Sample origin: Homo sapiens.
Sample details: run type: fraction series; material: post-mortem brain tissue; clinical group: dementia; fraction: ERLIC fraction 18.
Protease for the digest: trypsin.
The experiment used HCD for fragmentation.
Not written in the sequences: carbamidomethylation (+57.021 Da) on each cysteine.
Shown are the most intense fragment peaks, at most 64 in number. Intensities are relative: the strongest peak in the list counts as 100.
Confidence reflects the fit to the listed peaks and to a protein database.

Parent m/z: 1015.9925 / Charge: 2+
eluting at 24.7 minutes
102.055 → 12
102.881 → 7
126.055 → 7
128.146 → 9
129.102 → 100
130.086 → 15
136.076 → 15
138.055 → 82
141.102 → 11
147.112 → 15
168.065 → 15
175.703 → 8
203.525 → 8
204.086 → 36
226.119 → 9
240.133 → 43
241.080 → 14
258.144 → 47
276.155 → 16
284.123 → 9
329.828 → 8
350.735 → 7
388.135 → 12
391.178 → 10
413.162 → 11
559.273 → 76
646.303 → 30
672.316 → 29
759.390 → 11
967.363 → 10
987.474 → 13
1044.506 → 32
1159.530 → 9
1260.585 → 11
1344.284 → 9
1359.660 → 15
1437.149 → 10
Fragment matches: 147.112 (y1); 276.155 (y2); 391.178 (y3); 559.273 (y5); 646.303 (y6); 759.390 (y7); 1044.506 (y10); 1159.530 (y11); 1260.585 (y12); 1359.660 (y13); 388.135 (b3); 672.316 (b6); 987.474 (b9); 129.102 (y1-H2O); 130.086 (y1-NH3); 258.144 (y2-H2O); 241.080 (b2-H2O); 102.055 (a1); 284.123 (int(PAD)); 413.162 (int(PADE))
What it could be:
- EEEKGVVTN[Deamidated]GLDLSPADEK	0.99
Backbone bonds with an ion: 11 of 18
Measured neutral mass: 2029.970 Da
Order taken from the database: K4-V6, G10-D12, P15-A16